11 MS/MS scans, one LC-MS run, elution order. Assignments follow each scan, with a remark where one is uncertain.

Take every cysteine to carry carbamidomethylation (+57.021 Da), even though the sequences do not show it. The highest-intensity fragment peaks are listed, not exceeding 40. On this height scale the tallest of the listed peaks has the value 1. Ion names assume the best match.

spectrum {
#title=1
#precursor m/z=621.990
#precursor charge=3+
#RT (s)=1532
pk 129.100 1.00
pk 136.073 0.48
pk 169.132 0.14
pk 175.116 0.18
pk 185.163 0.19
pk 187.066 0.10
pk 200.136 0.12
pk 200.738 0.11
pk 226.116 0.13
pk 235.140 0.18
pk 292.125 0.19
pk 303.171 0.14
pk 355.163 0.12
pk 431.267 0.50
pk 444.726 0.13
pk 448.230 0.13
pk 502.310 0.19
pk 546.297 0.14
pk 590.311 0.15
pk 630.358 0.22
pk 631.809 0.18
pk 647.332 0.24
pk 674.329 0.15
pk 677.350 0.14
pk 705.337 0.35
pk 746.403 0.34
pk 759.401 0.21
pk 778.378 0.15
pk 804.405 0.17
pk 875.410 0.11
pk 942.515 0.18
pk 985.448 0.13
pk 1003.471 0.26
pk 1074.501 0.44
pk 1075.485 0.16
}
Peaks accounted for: imm(Y) (136.07) | y1 (175.12) | y2 (303.17) | y3 (431.27) | y7^2 (444.73) | y4 (502.31) | y5 (630.36) | b6 (677.35) | y6 (759.40) | y14-NH3^2 (778.38) | y8-H2O (985.45) | y8 (1003.47) | y9 (1074.50)
Candidate: KYQVGTIADEEQAKQR, probability 99%
Molecular formula: C79H130N24O28
Theoretical neutral mass: 1862.9486 Da

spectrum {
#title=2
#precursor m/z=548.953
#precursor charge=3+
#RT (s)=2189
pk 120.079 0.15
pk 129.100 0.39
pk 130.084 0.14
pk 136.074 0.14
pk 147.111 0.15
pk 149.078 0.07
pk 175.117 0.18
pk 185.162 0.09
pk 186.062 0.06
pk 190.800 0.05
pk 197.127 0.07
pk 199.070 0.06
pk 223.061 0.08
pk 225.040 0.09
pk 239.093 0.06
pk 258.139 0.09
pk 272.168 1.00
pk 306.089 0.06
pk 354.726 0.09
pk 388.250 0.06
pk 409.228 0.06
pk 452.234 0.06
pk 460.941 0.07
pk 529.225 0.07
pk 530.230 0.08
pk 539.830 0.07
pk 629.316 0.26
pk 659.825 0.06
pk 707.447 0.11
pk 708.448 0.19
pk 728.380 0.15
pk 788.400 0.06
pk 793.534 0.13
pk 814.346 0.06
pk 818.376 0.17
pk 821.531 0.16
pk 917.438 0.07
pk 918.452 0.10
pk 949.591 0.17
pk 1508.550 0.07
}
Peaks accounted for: y1 (175.12) | b5^2 (258.14) | y2 (272.17) | y5 (629.32) | y6 (728.38) | b8 (818.38) | b9 (917.44)
Candidate: SKAVESSEVVEIDPR, probability 90%
Molecular formula: C69H117N19O27
Theoretical neutral mass: 1643.8366 Da

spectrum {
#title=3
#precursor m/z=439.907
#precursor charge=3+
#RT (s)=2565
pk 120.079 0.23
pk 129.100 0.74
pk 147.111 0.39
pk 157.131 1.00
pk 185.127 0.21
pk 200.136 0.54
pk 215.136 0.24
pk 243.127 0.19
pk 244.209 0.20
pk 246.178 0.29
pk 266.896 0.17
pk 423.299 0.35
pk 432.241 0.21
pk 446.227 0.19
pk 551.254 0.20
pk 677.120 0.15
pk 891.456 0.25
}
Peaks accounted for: y1-H2O (129.10) | y1 (147.11) | a2 (157.13) | b2 (185.13) | int. KA (200.14) | y2 (246.18) | y4 (432.24) | y8^2 (446.23) | y8 (891.46)
Candidate: ALIEAMEKADVK, probability 90%
Molecular formula: C57H100N14O19S
Theoretical neutral mass: 1316.7010 Da

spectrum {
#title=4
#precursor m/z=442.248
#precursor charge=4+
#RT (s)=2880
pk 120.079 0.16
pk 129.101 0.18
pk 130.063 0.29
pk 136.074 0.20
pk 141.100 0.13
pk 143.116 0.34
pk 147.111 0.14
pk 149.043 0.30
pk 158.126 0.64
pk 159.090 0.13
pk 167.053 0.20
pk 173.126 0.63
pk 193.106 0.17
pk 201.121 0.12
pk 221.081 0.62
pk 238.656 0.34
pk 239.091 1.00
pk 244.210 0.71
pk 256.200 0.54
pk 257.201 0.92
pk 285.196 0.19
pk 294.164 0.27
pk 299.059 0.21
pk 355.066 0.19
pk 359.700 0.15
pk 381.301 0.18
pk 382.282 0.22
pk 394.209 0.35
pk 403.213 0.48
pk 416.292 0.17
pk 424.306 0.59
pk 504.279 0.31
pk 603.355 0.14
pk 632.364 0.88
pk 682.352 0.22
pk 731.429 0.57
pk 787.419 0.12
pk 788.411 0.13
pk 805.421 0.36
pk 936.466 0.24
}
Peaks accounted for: y1-H2O (129.10) | y1 (147.11) | b2 (294.16) | b6^2 (359.70) | b7-H2O^2 (394.21) | b7^2 (403.21) | y3 (416.29) | b5 (603.36) | y5 (632.36) | y6 (731.43) | b7-H2O (787.42) | b7 (805.42) | b8 (936.47)
Candidate: RHPLVDSMVVSEIRK, probability 99%
Molecular formula: C76H132N24O22S
Theoretical neutral mass: 1764.9669 Da

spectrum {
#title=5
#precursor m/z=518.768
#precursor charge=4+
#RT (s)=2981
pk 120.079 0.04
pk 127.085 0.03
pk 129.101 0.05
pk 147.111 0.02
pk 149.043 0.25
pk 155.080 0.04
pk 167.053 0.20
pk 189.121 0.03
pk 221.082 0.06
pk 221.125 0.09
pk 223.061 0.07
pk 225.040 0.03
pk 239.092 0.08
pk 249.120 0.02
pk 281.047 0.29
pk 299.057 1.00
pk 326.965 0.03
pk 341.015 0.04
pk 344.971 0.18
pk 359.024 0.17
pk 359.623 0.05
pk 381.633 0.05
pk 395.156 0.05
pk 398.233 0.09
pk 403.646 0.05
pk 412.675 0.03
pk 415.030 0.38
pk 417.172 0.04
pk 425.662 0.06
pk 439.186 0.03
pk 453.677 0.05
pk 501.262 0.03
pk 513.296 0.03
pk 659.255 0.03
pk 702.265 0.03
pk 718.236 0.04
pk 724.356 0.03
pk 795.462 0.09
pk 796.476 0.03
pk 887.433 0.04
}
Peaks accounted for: y7 (887.43)
Candidate: EGVKYGAGIGPGVYDIHSPR, probability 60%

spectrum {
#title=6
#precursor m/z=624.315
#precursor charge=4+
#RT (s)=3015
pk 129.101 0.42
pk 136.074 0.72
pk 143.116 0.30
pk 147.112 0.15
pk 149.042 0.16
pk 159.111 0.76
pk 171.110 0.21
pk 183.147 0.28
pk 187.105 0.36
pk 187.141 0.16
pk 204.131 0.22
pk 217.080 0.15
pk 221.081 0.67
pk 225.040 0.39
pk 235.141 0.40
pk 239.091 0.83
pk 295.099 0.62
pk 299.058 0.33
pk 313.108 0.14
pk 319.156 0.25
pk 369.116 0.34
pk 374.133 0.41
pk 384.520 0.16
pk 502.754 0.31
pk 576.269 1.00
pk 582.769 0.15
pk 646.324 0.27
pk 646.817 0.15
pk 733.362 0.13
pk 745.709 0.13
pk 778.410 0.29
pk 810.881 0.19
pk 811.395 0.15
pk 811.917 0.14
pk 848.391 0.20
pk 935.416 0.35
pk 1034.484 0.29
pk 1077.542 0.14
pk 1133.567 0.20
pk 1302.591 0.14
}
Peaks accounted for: y1-H2O (129.10) | y1 (147.11) | int. PEM(ox) (374.13) | b10^3 (384.52) | b9^2 (502.75) | b10^2 (576.27) | y6 (646.32) | y7 (733.36) | b7 (778.41) | y8 (848.39) | y9 (935.42) | y10 (1034.48) | y11 (1133.57)
Candidate: GHKIENVPEM(ox)PLVVSDSAEAVEK, probability 90%
Molecular formula: C107H176N28O38S
Theoretical neutral mass: 2493.2421 Da

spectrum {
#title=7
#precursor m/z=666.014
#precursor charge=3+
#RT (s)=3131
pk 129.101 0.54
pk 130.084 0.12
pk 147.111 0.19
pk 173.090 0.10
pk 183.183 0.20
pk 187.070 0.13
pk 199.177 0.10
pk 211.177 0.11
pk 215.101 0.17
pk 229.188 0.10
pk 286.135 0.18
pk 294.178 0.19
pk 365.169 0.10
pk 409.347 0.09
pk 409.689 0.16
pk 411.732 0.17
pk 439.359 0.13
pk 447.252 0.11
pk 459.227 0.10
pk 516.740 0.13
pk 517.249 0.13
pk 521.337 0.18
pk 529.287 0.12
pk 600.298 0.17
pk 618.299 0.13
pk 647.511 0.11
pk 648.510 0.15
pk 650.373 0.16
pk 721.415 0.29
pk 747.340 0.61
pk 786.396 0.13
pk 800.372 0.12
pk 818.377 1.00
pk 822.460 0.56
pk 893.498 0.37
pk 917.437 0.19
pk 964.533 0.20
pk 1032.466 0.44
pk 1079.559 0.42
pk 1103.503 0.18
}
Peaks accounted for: y1-H2O (129.10) | y1-NH3 (130.08) | y1 (147.11) | y7^2 (411.73) | y8^2 (447.25) | b8 (786.40) | y7 (822.46) | y8 (893.50) | b11 (1103.50)
Candidate: DITVGGKDSTEAVVKGEYK, probability 60%

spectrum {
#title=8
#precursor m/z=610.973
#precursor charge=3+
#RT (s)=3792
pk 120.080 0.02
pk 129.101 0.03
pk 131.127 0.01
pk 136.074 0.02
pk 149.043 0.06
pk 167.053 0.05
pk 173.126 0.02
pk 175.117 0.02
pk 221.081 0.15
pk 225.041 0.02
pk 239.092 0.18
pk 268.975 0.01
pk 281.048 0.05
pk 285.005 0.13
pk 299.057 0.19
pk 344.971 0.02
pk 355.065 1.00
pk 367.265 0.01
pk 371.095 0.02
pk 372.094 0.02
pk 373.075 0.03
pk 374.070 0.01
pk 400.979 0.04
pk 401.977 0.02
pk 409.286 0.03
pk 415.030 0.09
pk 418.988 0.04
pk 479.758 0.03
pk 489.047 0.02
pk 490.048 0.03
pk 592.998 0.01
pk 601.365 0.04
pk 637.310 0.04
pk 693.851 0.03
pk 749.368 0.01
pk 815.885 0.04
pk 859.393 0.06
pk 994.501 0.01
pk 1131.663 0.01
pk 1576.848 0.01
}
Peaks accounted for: imm(F) (120.08) | a2 (173.13) | y1 (175.12) | y7^2 (479.76) | y10^2 (637.31) | y11^2 (693.85) | y12-H2O^2 (749.37) | y13^2 (815.89) | y14^2 (859.39)
Candidate: LSDELAEDLFREHTR, probability 90%
Molecular formula: C78H123N23O28
Theoretical neutral mass: 1829.8908 Da

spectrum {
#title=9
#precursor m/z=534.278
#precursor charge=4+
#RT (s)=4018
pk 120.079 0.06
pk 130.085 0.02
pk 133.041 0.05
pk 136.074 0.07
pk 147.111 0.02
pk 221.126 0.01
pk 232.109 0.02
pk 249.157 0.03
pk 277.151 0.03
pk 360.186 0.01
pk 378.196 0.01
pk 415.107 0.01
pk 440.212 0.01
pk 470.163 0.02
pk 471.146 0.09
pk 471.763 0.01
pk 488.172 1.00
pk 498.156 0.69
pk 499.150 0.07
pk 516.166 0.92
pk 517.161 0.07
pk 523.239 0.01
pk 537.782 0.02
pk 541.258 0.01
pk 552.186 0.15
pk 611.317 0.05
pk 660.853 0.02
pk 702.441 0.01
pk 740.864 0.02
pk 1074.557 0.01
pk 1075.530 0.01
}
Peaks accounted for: imm(F) (120.08) | y1-NH3 (130.09) | imm(C(cam)) (133.04) | imm(Y) (136.07) | y1 (147.11) | a2 (249.16) | b2 (277.15) | b3 (440.21) | y8-NH3^2 (471.76) | y9^2 (537.78) | b4 (541.26) | y10^2 (611.32) | y11^2 (660.85) | y6 (702.44) | y12^2 (740.86) | y9 (1074.56)
Candidate: YLYTLCVFDQEKADKLK, probability 90%
Molecular formula: C98H152N22O29S
Theoretical neutral mass: 2133.0816 Da

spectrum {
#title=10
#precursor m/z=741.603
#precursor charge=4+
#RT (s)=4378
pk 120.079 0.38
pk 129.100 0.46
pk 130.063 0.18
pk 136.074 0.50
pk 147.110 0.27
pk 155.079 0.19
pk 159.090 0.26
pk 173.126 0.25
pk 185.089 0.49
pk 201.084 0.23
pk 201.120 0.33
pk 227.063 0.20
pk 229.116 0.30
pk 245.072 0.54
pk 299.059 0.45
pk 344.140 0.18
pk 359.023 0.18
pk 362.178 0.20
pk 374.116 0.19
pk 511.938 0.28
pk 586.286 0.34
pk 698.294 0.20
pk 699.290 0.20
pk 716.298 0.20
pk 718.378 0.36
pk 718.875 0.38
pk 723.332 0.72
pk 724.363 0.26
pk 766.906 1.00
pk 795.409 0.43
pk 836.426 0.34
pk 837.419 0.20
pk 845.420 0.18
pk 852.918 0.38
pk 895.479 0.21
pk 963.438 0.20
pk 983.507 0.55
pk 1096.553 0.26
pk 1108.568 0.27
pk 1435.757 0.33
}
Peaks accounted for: imm(F) (120.08) | y1-H2O (129.10) | y1 (147.11) | y3-H2O^2 (159.09) | a2 (201.12) | b2 (229.12) | int. VED (344.14) | y7^2 (362.18) | int. DEE (374.12) | y6 (586.29) | b6-H2O (698.29) | b6 (716.30) | y13^2 (718.38) | y13^2 isotope (718.88) | y7 (723.33) | y14^2 (766.91) | y15^2 (795.41) | y8 (836.43) | y16^2 (852.92) | y9 (983.51) | y13 (1435.76)
Candidate: IDEEQTVEDAEDGPPELLFIHGGHTSK, probability 90%
Molecular formula: C128H195N33O48
Theoretical neutral mass: 2962.3832 Da

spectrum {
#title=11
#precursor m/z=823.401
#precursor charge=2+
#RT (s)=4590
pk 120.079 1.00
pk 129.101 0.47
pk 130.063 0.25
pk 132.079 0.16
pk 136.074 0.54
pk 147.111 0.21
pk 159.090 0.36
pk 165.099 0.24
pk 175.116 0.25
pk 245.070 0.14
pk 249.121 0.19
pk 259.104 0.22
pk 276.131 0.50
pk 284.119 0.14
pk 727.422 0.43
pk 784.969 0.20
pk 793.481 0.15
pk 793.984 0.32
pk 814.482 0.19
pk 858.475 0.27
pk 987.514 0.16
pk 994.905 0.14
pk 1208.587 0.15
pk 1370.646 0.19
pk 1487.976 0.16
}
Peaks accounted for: imm(F) (120.08) | y1-H2O (129.10) | imm(Y) (136.07) | y1 (147.11) | b2-NH3 (259.10) | b2 (276.13) | int. PAD (284.12) | y7 (727.42) | y8 (858.48) | y9 (987.51) | y12 (1370.65)
Candidate: FQYGYEMPADILAK, probability 90%
Molecular formula: C77H112N16O22S
Theoretical neutral mass: 1644.7858 Da

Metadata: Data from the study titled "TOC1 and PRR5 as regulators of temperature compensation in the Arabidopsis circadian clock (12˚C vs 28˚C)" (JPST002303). The biological source of the sample is Arabidopsis thaliana. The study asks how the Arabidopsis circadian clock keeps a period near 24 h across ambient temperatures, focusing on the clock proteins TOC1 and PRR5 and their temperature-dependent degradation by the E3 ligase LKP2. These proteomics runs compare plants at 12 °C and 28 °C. Protein cleavage by trypsin. Instrument used: Orbitrap Exploris 480. Fragmentation used: HCD.